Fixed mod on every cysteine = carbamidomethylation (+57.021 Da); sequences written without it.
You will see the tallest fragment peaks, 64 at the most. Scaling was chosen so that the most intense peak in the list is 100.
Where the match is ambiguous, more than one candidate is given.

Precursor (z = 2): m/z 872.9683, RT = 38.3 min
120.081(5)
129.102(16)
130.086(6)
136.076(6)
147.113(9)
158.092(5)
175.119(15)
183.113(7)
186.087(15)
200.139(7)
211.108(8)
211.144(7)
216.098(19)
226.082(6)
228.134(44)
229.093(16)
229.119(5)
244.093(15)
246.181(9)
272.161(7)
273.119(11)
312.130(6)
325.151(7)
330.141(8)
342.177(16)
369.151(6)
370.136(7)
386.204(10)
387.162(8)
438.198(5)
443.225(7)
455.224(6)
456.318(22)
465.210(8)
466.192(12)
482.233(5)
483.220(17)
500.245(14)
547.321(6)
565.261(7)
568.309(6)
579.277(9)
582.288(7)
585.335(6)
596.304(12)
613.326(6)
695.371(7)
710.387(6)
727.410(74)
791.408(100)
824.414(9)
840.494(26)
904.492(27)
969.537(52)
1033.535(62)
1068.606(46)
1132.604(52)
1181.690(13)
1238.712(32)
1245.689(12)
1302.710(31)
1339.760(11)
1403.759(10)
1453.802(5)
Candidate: INNTGLVEIPM[+15.9949]GTTLR [0.80]; INNTGLVEIPM[+15.9949]GTTIR [0.20]
The sequence fits with Ile and with Leu.
Matched peaks for the first candidate: 791.408 -> y7 | 727.410 -> y7-CH4SO | 1033.535 -> y9 | 1132.604 -> y10 | 969.537 -> y9-CH4SO | 1068.606 -> y10-CH4SO | 228.134 -> b2 | 1238.712 -> y12-CH4SO | 1302.710 -> y12 | 904.492 -> y8 | 840.494 -> y8-CH4SO | 216.098 -> internal NT | 483.220 -> b5-NH3 | 229.093 -> internal NN | 342.177 -> b3 | 175.119 -> y1 | 500.245 -> b5 | 1181.690 -> y11-CH4SO | 596.304 -> b6-NH3 | 1245.689 -> y11 | 1339.760 -> y13-CH4SO | 273.119 -> internal NTG | 386.204 -> internal NTGL | 1403.759 -> y13 | 824.414 -> b8-NH3 | 387.162 -> internal NNTG | 330.141 -> internal NNT | 211.108 -> b2-NH3 | 443.225 -> b4 | 211.144 -> internal IP | 272.161 -> internal TGL | 695.371 -> b7-NH3 | 200.139 -> a2 | 325.151 -> b3-NH3 | 547.321 -> y5 | 312.130 -> internal NNT-H2O | 613.326 -> b6 | 585.335 -> a6 | 158.092 -> y1-NH3 | 1453.802 -> y14-CH4SO | 482.233 -> b5-H2O | 229.119 -> internal VE

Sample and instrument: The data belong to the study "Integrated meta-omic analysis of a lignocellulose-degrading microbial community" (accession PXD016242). Proteolysis: trypsin. Measured on Q Exactive (HCD).